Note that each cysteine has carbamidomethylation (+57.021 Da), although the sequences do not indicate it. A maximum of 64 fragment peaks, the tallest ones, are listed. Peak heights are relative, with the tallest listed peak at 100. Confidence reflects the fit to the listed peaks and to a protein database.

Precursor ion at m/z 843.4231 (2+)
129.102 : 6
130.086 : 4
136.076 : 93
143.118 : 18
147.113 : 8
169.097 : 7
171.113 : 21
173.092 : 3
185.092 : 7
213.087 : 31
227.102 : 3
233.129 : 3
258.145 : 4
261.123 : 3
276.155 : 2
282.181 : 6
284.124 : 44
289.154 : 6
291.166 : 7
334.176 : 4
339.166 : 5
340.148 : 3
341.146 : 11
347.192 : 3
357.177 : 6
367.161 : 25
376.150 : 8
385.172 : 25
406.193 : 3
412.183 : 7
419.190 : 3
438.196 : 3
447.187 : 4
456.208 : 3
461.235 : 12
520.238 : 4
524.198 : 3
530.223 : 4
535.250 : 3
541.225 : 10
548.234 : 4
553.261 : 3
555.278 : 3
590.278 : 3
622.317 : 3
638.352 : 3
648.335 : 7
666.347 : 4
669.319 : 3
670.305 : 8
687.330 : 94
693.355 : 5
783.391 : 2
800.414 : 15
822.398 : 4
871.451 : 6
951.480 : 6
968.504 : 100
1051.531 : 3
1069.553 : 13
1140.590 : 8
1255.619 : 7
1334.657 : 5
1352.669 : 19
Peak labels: 968.504 = y9, 687.330 = y6, 136.076 = Y immonium, 284.124 = int(PDA), 213.087 = int(PD), 385.172 = int(PDAT), 171.113 = b2, 1352.669 = y13, 143.118 = a2, 800.414 = y7, 1069.553 = y10, 461.235 = y4, 341.146 = int(PEN), 541.225 = int(PENAE), 1140.590 = y11, 670.305 = y6-NH3, 376.150 = int(YPD), 147.113 = y1, 412.183 = int(PENA), 1255.619 = y12, 169.097 = int(PA), 185.092 = int(PD-CO), 871.451 = y8, 129.102 = y1-H2O, 951.480 = y9-NH3, 282.181 = int(PAL), 1334.657 = y13-H2O, 447.187 = int(YPDA), 130.086 = y1-NH3, 334.176 = b3, 258.145 = y2-H2O, 347.192 = y3, 227.102 = int(PE), 233.129 = int(YP-CO), 669.319 = y6-H2O, 261.123 = int(YP), 590.278 = y5, 622.317 = int(PALPEN), 173.092 = int(AT), 553.261 = int(PDATPA), 276.155 = y2, 783.391 = y7-NH3
Possible sequences: {"AVYPDATPALPENAEK": "99%"}
Modified residues: none
Elemental formula: C75H116N18O26
Precursor mass error: +0.5 ppm
Intensity explained: 85%
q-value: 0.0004
From protein: NADH dehydrogenase [ubiquinone] 1 alpha subcomplex subunit 8 (LOC118280021, A0A2H1VPT1)
Protein's organism: Spodoptera frugiperda
Measured neutral mass: 1684.832 Da
Order taken from the database: A1-V2

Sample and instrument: Species listed for the study: Spodoptera frugiperda and Trichoplusia ni. The sample: strain: Sf21; material: cells; extract: tryptic peptides, high pH reversed-phase prefractionated; method: MaxQuant Andromeda peak list, HCD FTMS. Peptides were generated by digestion with trypsin. The software merged each recognised isotope cluster into one peak at charge 1.